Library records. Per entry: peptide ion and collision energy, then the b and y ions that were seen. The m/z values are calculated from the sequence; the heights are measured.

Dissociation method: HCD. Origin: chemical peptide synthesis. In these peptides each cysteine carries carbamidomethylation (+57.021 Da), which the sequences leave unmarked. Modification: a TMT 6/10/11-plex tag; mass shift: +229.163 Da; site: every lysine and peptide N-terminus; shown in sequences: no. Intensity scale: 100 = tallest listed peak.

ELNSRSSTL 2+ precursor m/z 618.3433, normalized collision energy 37
132.102 ... 18.01 (y1) | 233.150 ... 52.98 (y2) | 359.213 ... 100.00 (b1) | 415.240 ... 96.00 (b5²⁺) |
458.756 ... 21.00 (b6²⁺) | 472.297 ... 54.98 (b2) | 502.272 ... 28.00 (b7²⁺) | 552.796 ... 72.02 (b8²⁺) |
563.315 ... 8.00 (y5) | 586.340 ... 77.00 (b3) | 650.347 ... 20.00 (y6) | 673.372 ... 40.99 (b4) |
764.390 ... 43.99 (y7) | 877.474 ... 87.01 (y8)

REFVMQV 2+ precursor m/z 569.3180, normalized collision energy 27
118.086 ... 3.00 (y1) | 246.145 ... 11.00 (y2) | 377.185 ... 6.00 (y3) | 381.229 ... 8.00 (b4²⁺) |
386.271 ... 2.00 (b1) | 446.749 ... 18.99 (b5²⁺) | 510.779 ... 100.00 (b6²⁺) | 515.314 ... 5.00 (b2) |
623.322 ... 2.00 (y5) | 662.382 ... 2.00 (b3) | 761.451 ... 8.00 (b4) | 892.491 ... 15.00 (b5) |
1020.550 ... 3.00 (b6)

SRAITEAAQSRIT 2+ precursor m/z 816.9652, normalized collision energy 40
233.150 ... 9.30 (y2) | 317.202 ... 23.25 (b1) | 389.251 ... 13.95 (y3) | 444.261 ... 34.89 (b6²⁺) |
473.303 ... 30.22 (b2) | 476.283 ... 11.63 (y4) | 479.780 ... 39.53 (b7²⁺) | 515.298 ... 48.83 (b8²⁺) |
544.340 ... 11.63 (b3) | 579.327 ... 58.15 (b9²⁺) | 622.843 ... 37.21 (b10²⁺) | 675.378 ... 11.63 (y6) |
700.894 ... 100.00 (b11²⁺) | 746.416 ... 37.21 (y7) | 757.436 ... 23.25 (b12²⁺) | 875.458 ... 18.60 (y8) |
887.515 ... 39.53 (b6) | 958.552 ... 30.22 (b7) | 976.506 ... 18.60 (y9) | 1029.589 ... 46.51 (b8) |
1157.648 ... 23.25 (b9) | 1160.627 ... 27.91 (y11) | 1244.680 ... 16.28 (b10)

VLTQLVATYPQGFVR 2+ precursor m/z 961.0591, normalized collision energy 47
175.119 ... 56.01 (y1) | 274.187 ... 5.00 (y2) | 329.239 ... 100.00 (b1) | 421.256 ... 3.00 (y3) |
442.323 ... 45.00 (b2) | 478.277 ... 12.00 (y4) | 484.253 ... 4.00 (y8²⁺) | 543.370 ... 32.01 (b3) |
671.429 ... 48.00 (b4) | 703.389 ... 17.00 (y6) | 784.513 ... 28.00 (b5) | 866.452 ... 3.00 (y7) |
883.581 ... 9.00 (b6) | 954.619 ... 4.00 (b7) | 967.500 ... 3.00 (y8) | 1038.537 ... 3.00 (y9) |
1137.605 ... 2.00 (y10) | 1378.748 ... 2.00 (y12)

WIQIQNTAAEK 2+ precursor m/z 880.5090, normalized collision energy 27
376.276 ... 88.87 (y1) | 416.250 ... 83.35 (b1) | 505.318 ... 33.33 (y2) | 529.334 ... 100.00 (b2) |
576.355 ... 33.33 (y3) | 647.393 ... 27.78 (y4) | 657.392 ... 83.35 (b3) | 748.440 ... 22.22 (y5) |
770.476 ... 63.87 (b4) | 862.483 ... 58.35 (y6) | 898.535 ... 38.89 (b5) | 990.542 ... 86.13 (y7) |
1012.578 ... 19.45 (b6) | 1103.626 ... 41.67 (y8) | 1113.625 ... 16.66 (b7) | 1184.662 ... 16.66 (b8) |
1231.684 ... 52.78 (y9) | 1255.700 ... 16.66 (b9) | 1344.768 ... 30.57 (y10) | 1384.742 ... 22.22 (b10)

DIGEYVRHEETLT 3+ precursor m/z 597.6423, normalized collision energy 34
120.066 ... 65.38 (y1) | 233.150 ... 20.51 (y2) | 345.197 ... 46.14 (b1) | 458.281 ... 17.94 (b2) |
515.303 ... 21.79 (b3) | 531.793 ... 58.98 (b7²⁺) | 600.322 ... 65.38 (b8²⁺) | 644.345 ... 46.14 (b4) |
664.843 ... 47.44 (b9²⁺) | 729.365 ... 100.00 (b10²⁺) | 779.889 ... 55.13 (b11²⁺) | 807.409 ... 14.10 (b5) |
836.431 ... 6.41 (b12²⁺) | 885.442 ... 1.28 (y7) | 906.477 ... 5.13 (b6) | 984.511 ... 1.28 (y8) |
1062.578 ... 2.56 (b7)

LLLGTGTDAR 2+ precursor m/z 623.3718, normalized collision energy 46
175.119 ... 37.01 (y1) | 246.156 ... 100.00 (y2) | 343.254 ... 47.00 (b1) | 361.183 ... 2.00 (y3) |
456.338 ... 33.01 (b2) | 519.252 ... 2.00 (y5) | 569.422 ... 11.00 (b3) | 620.300 ... 1.00 (y6) |
626.444 ... 10.00 (b4) | 677.321 ... 4.00 (y7) | 727.492 ... 3.00 (b5) | 784.513 ... 2.00 (b6) |
790.405 ... 3.00 (y8) | 903.489 ... 3.00 (y9) | 1000.588 ... 2.00 (b8)

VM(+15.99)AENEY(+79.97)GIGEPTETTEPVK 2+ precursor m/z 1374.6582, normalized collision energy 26
329.239 ... 11.00 (b1) | 376.276 ... 49.00 (y1) | 476.274 ... 7.00 (b2) | 547.311 ... 6.00 (b3) |
572.397 ... 100.00 (y3) | 676.354 ... 17.00 (b4) | 701.440 ... 15.00 (y4) | 790.397 ... 9.00 (b5) |
802.487 ... 10.00 (y5) | 903.535 ... 17.00 (y6) | 919.439 ... 10.00 (b6) | 1032.578 ... 7.00 (y7) |
1162.469 ... 11.00 (b7) | 1210.542 ... 3.00 (y19²⁺) | 1230.678 ... 48.00 (y9) | 1332.574 ... 22.00 (b9) |
1359.720 ... 6.00 (y10) | 1416.742 ... 24.00 (y11) | 1518.639 ... 37.99 (b11) | 1586.848 ... 9.00 (y13) |
1845.781 ... 5.00 (b14)

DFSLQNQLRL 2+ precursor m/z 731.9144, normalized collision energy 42
288.203 ... 18.99 (y2) | 345.197 ... 100.00 (b1) | 401.287 ... 9.00 (y3) | 492.266 ... 29.00 (b2) |
529.346 ... 12.00 (y4) | 579.298 ... 98.00 (b3) | 643.389 ... 13.00 (y5) | 666.367 ... 11.00 (b9²⁺) |
692.382 ... 68.02 (b4) | 771.447 ... 17.00 (y6) | 820.440 ... 64.99 (b5) | 884.531 ... 12.00 (y7) |
934.483 ... 35.01 (b6) | 971.563 ... 18.99 (y8) | 1062.542 ... 13.00 (b7) | 1118.632 ... 66.02 (y9)